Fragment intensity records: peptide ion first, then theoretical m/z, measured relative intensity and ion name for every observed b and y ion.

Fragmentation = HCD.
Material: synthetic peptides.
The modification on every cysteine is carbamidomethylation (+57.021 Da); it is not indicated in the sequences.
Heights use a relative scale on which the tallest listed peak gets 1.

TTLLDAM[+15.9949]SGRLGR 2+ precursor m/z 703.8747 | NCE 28
mz 175.119 intens 0.09 y(1)
mz 203.103 intens 0.09 b(2)
mz 232.140 intens 0.03 y(2)
mz 316.187 intens 0.12 b(3)
mz 345.224 intens 0.04 y(3)
mz 429.271 intens 0.02 b(4)
mz 432.229 intens 1.00 y(8)^2+
mz 546.285 intens 0.03 y(10)^2+
mz 602.827 intens 0.08 y(11)^2+
mz 615.335 intens 0.03 b(6)
mz 645.379 intens 0.04 y(6)
mz 653.351 intens 0.03 y(12)^2+
mz 863.452 intens 0.03 y(8)
mz 978.479 intens 0.07 y(9)
mz 1232.630 intens 0.04 b(12)

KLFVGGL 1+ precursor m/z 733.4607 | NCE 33
mz 132.102 intens 0.06 y(1)
mz 189.123 intens 0.09 y(2)
mz 242.186 intens 0.16 b(2)
mz 246.145 intens 0.34 y(3)
mz 345.213 intens 0.25 y(4)
mz 389.255 intens 0.72 b(3)
mz 488.323 intens 1.00 b(4)
mz 492.282 intens 0.38 y(5)
mz 545.345 intens 0.34 b(5)
mz 602.366 intens 0.18 b(6)
mz 605.366 intens 0.07 y(6)

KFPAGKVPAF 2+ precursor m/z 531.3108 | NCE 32
mz 166.086 intens 0.17 y(1)
mz 237.123 intens 0.06 y(2)
mz 276.171 intens 0.40 b(2)
mz 334.176 intens 0.50 y(3)
mz 393.729 intens 1.00 y(8)^2+
mz 433.245 intens 0.10 y(4)
mz 448.771 intens 0.04 b(9)^2+
mz 467.263 intens 0.08 y(9)^2+
mz 501.282 intens 0.08 b(5)
mz 618.361 intens 0.15 y(6)
mz 629.377 intens 0.04 b(6)
mz 689.398 intens 0.17 y(7)
mz 728.445 intens 0.10 b(7)
mz 786.451 intens 0.65 y(8)
mz 933.519 intens 0.06 y(9)

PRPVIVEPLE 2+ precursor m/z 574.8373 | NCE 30
mz 148.060 intens 0.21 y(1)
mz 254.161 intens 0.06 b(2)
mz 261.145 intens 0.10 y(2)
mz 282.187 intens 0.03 b(5)^2+
mz 331.721 intens 0.04 b(6)^2+
mz 358.197 intens 0.53 y(3)
mz 396.242 intens 0.19 b(7)^2+
mz 444.769 intens 0.38 b(8)^2+
mz 450.282 intens 0.03 b(4)
mz 487.240 intens 0.04 y(4)
mz 501.311 intens 0.02 b(9)^2+
mz 563.366 intens 0.15 b(5)
mz 662.435 intens 0.22 b(6)
mz 791.477 intens 1.00 b(7)
mz 888.530 intens 0.02 b(8)
mz 1001.614 intens 0.11 b(9)

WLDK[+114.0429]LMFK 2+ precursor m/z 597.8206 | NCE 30
mz 147.113 intens 0.19 y(1)
mz 294.181 intens 0.27 y(2)
mz 300.171 intens 0.13 b(2)
mz 415.198 intens 0.02 b(3)
mz 425.222 intens 0.19 y(3)
mz 504.781 intens 0.03 y(7)^2+
mz 538.306 intens 0.16 y(4)
mz 657.336 intens 0.02 b(4)
mz 770.420 intens 0.04 b(5)
mz 780.444 intens 0.17 y(5)
mz 895.471 intens 1.00 y(6)
mz 901.460 intens 0.05 b(6)
mz 1008.555 intens 0.46 y(7)
mz 1048.528 intens 0.04 b(7)

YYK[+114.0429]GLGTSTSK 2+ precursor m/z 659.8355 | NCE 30
mz 147.113 intens 0.04 y(1)
mz 234.145 intens 0.09 y(2)
mz 327.134 intens 0.09 b(2)
mz 335.193 intens 0.06 y(3)
mz 422.225 intens 0.08 y(4)
mz 496.772 intens 0.34 y(9)^2+
mz 523.272 intens 0.06 y(5)
mz 569.272 intens 0.43 b(3)
mz 578.304 intens 0.30 y(10)^2+
mz 580.294 intens 0.32 y(6)
mz 626.293 intens 0.02 b(4)
mz 693.378 intens 0.10 y(7)
mz 739.377 intens 0.06 b(5)
mz 750.399 intens 1.00 y(8)
mz 796.399 intens 0.01 b(6)
mz 897.446 intens 0.01 b(7)
mz 984.479 intens 0.01 b(8)
mz 992.537 intens 0.51 y(9)
mz 1155.600 intens 0.05 y(10)

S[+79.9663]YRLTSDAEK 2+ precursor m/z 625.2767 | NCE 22
mz 147.113 intens 0.13 y(1)
mz 276.155 intens 0.04 y(2)
mz 347.193 intens 0.24 y(3)
mz 460.246 intens 0.11 y(8)^2+
mz 462.219 intens 0.01 y(4)
mz 487.170 intens 0.04 b(3)
mz 541.777 intens 1.00 y(9)^2+
mz 549.251 intens 0.02 y(5)
mz 600.254 intens 0.05 b(4)
mz 650.299 intens 0.07 y(6)
mz 763.383 intens 0.06 y(7)
mz 903.361 intens 0.15 b(7)
mz 974.398 intens 0.04 b(8)
mz 1103.441 intens 0.10 b(9)